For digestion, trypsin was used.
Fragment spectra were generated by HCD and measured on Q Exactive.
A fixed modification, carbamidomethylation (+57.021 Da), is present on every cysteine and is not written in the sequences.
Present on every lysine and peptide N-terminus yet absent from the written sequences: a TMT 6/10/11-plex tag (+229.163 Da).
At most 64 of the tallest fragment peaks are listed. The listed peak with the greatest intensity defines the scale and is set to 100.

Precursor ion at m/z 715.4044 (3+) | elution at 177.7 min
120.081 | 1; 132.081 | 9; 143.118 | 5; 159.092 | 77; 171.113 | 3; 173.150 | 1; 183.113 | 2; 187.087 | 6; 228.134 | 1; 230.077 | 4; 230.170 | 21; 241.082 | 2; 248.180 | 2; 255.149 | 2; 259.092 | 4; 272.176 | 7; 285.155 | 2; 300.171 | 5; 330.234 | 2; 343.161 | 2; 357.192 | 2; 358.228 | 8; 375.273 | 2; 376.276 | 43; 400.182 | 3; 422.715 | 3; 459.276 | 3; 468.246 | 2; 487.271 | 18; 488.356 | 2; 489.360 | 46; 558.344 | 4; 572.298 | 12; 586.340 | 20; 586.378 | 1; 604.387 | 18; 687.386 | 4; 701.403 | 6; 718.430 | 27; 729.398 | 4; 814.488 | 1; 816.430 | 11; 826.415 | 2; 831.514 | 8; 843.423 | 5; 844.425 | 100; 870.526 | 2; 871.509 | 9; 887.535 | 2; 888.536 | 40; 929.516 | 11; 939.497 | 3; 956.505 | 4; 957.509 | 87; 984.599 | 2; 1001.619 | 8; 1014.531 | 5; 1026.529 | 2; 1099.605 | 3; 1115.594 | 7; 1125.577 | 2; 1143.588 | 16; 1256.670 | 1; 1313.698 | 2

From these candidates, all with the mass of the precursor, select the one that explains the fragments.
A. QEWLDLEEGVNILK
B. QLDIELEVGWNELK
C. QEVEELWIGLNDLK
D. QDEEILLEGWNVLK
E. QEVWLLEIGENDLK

C, sequence QEVEELWIGLNDLK.

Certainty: secure
Peak labels:
143.118  internal IG-CO
159.092  imm(W)
171.113  internal IG
228.134  internal LN
230.077  internal ND
230.170  whole tag
241.082  internal EE-H2O
259.092  internal EE
272.176  internal LW-CO
285.155  internal GLN
300.171  internal LW
330.234  a1
343.161  internal LND
357.192  internal WIG
358.228  b1
376.276  y1
400.182  internal GLND
459.276  a2
487.271  b2
489.360  y2
558.344  a3
586.340  b3
586.378  y3-H2O
604.387  y3
701.403  y4-NH3
718.430  y4
814.488  y5-NH3
816.430  a5
826.415  b5-H2O
831.514  y5
844.425  b5
870.526  y6-H2O
871.509  y6-NH3
888.536  y6
929.516  a6
939.497  b6-H2O
957.509  b6
984.599  y7-NH3
1001.619  y7
1115.594  a7
1125.577  b7-H2O
1143.588  b7
1256.670  b8
1313.698  b9